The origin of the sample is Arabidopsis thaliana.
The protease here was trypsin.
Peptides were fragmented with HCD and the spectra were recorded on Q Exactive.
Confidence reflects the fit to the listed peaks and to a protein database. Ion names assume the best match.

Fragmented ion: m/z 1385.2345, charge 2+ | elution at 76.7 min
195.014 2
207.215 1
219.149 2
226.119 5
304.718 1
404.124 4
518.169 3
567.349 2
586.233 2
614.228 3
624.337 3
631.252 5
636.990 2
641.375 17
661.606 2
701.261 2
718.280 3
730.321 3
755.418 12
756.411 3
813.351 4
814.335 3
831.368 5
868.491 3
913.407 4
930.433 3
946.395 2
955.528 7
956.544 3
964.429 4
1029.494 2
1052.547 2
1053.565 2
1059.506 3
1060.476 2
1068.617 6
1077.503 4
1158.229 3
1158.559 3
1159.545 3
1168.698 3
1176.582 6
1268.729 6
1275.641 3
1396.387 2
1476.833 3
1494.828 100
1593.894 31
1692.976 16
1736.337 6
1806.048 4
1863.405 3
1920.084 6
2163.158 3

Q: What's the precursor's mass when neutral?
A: With 1.00728 as the proton mass, (m/z − 1.00728) × 2 = 2768.454 Da.

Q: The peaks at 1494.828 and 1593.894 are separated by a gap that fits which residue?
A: The observed gap, 99.066, agrees with the residue mass of valine (V), 99.068.

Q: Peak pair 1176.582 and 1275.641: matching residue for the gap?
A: The spacing of 99.059 matches valine (V), whose residue mass is 99.068.

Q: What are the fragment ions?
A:
mz,ion
641.375,y5
755.418,y6
868.491,y7
955.528,y8
1068.617,y9
1268.729,y11
1494.828,y13
1593.894,y14
1692.976,y15
1806.048,y16
1920.084,y17
1053.565,y19^2
2163.158,y20
964.429,b9
1077.503,b10
1176.582,b11
1275.641,b12
624.337,y5-17
1476.833,y13-18
946.395,b9-18
1059.506,b10-18
1060.476,b10-17
1158.559,b11-18
1159.545,b11-17
219.149,a2
226.119,internal PQ
404.124,internal C(+57.02)GGE

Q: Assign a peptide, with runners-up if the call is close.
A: FVSLC(+57.02)GGENLVVPETVLSLNPQQLR (firm, 99%)

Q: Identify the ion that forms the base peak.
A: m/z 1494.828 is labelled y13, which refers to the last 13 residues (PETVLSLNPQQLR), charge 1+.